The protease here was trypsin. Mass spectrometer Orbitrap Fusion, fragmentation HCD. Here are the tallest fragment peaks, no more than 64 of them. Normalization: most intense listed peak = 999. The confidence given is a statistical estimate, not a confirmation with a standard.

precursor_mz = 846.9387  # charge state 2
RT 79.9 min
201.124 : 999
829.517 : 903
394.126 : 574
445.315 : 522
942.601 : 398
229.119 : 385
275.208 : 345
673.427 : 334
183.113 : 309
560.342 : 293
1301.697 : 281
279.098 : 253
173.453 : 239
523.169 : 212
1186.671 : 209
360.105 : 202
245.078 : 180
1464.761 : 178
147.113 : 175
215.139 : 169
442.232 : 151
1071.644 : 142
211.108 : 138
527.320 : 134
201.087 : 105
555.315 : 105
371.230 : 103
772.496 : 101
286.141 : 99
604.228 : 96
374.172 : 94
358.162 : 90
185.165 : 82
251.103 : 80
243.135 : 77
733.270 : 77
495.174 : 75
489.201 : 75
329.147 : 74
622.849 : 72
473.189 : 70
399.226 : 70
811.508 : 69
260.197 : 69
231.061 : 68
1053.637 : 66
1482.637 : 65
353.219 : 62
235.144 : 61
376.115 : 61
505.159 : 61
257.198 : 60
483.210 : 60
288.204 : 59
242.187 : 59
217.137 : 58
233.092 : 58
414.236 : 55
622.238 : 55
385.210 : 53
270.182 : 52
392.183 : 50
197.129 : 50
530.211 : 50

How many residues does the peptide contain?
It contains 15 residues.

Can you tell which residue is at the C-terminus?
That is lysine (K).

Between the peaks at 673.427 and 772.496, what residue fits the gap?
Subtraction gives 99.069, which matches the residue mass of valine (V) (99.068).

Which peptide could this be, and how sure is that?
{"EVYDDEIGVIDGIKK": 0.99}

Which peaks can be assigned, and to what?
[(201.124, "a2+"), (829.517, "y8+"), (394.126, "internal YDD"), (445.315, "y4+"), (942.601, "y9+"), (229.119, "b2+"), (275.208, "y2+"), (673.427, "y6+"), (560.342, "y5+"), (1301.697, "y12+"), (279.098, "internal YD"), (523.169, "internal YDDE"), (1186.671, "y11+"), (360.105, "internal DDE"), (245.078, "internal DE"), (1464.761, "y13+"), (147.113, "y1+"), (215.139, "internal EI-CO"), (1071.644, "y10+"), (211.108, "b2-H2O+"), (527.320, "y10-H2O++"), (772.496, "y7+"), (286.141, "internal IDG"), (604.228, "b5-H2O+"), (374.172, "b3-H2O+"), (358.162, "internal DEI"), (251.103, "internal YD-CO"), (243.135, "internal EI"), (733.270, "b6-H2O+"), (489.201, "b4-H2O+"), (473.189, "internal DDEI"), (399.226, "internal EIGV"), (811.508, "y8-H2O+"), (231.061, "internal DD"), (1053.637, "y10-H2O+"), (257.198, "y2-H2O+"), (242.187, "internal IK"), (414.236, "internal DGIK"), (622.238, "b5+"), (385.210, "internal GVID"), (270.182, "internal IGV"), (392.183, "b3+")]

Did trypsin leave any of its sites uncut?
1, C-terminal to K14.